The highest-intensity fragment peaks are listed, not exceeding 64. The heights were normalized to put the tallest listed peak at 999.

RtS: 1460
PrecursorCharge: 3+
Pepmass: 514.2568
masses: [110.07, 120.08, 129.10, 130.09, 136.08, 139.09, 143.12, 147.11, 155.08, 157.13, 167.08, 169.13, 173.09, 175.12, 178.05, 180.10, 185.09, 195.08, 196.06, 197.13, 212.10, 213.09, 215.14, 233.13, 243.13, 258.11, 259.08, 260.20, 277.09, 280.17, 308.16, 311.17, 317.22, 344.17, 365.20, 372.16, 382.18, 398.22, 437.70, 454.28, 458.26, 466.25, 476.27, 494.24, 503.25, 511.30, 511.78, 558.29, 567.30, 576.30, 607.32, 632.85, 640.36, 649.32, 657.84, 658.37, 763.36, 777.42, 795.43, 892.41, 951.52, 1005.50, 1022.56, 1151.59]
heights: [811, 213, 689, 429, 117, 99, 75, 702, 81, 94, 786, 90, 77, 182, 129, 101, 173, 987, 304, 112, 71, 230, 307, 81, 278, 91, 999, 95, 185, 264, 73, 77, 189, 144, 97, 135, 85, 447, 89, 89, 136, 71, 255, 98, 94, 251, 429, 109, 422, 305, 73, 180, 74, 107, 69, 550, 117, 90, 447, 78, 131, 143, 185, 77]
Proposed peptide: EM(+15.99)IEAGVHFGHGIK
Estimated confidence: 50%
Other candidates: EM(+15.99)LEAGVHFGHGIK, 50%
The sequence fits with Ile and with Leu.
Ion assignments, taking the likeliest candidate: 259.08 is b2-H2O | 110.07 is imm(H) | 147.11 is y1 | 129.10 is y1-H2O | 658.37 is y6 | 398.22 is y7^2 | 795.43 is y7 | 130.09 is y1-NH3 | 511.78 is y10^2 | 567.30 is y11-H2O^2 | 215.14 is internal IE-CO | 576.30 is y11^2 | 243.13 is internal IE | 476.27 is y9^2 | 511.30 is y5 | 213.09 is b2-CH4SO | 120.08 is imm(F) | 317.22 is y3 | 1022.56 is y10 | 277.09 is b2 | 632.85 is y12^2 | 372.16 is b3-H2O | 951.52 is y9 | 365.20 is internal AGVH | 260.20 is y2 | 258.11 is internal EAG | 454.28 is y4 | 1151.59 is y11

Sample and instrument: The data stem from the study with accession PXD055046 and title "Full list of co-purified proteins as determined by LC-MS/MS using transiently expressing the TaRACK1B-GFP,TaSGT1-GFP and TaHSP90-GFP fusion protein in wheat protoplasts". The sample material stems from Triticum aestivum. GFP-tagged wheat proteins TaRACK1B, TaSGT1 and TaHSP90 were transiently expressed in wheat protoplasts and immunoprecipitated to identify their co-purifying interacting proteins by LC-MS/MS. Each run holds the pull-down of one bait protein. Recorded for this sample: material: protoplasts; genotype: transient expression of TaSGT1-GFP; treatment: bait TaSGT1-GFP; time: 16 h after transfection; extract: immunoprecipitation eluate. Protease for the digest: trypsin. The data were collected using HCD fragmentation.